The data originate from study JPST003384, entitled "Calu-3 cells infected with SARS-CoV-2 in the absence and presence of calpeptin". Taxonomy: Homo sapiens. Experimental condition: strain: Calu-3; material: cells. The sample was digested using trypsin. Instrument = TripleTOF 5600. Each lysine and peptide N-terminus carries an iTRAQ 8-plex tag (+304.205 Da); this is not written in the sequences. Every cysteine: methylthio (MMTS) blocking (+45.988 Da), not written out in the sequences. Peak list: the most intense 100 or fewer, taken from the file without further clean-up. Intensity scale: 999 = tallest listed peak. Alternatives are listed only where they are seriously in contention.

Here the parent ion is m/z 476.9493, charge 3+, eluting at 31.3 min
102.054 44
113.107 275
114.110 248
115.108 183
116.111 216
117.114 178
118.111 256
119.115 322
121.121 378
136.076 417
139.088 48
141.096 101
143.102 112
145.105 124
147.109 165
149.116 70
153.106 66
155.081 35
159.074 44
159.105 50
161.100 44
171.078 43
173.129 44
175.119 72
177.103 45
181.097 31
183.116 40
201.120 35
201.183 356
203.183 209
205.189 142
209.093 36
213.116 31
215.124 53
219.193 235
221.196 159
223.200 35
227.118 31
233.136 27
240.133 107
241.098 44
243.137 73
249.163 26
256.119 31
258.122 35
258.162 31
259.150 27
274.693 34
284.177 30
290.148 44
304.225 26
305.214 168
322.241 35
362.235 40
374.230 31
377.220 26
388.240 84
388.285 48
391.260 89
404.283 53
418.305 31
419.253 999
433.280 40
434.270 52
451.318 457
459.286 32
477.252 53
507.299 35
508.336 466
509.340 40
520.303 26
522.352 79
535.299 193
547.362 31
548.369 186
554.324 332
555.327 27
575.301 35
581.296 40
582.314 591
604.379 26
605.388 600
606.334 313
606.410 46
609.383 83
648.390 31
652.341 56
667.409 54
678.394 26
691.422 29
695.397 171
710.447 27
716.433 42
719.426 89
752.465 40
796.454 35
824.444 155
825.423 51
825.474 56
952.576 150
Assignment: NYLEPGK, 95%
PTMs: only the fixed ones
Formula: C51[13C]14H105N15[15N]2O18
Intensity explained: 55%
Bonds covered: 6 of 6
Protein: Sarcoplasmic/endoplasmic reticulum calcium ATPase 2 (ATP2A2, P16615)
Protein's organism: Homo sapiens
Measured neutral mass: 1427.826 Da
Order taken from the database: none
Assigned peaks:
| m/z | ion |
|---|---|
| 451.318 | y1 |
| 508.336 | y2 |
| 605.388 | y3 |
| 419.253 | b1 |
| 582.314 | b2 |
| 695.397 | b3 |
| 824.444 | b4 |
| 391.260 | a1 |
| 554.324 | a2 |
| 667.409 | a3 |
| 155.081 | int(PG) |
| 102.054 | imm(E) |
| 136.076 | imm(Y) |
| 113.107 | reporter |
| 114.110 | reporter |
| 115.108 | reporter |
| 116.111 | reporter |
| 117.114 | reporter |
| 118.111 | reporter |
| 119.115 | reporter |
| 121.121 | reporter |
| 509.340 | y2 M+1 |
| 555.327 | a2 M+1 |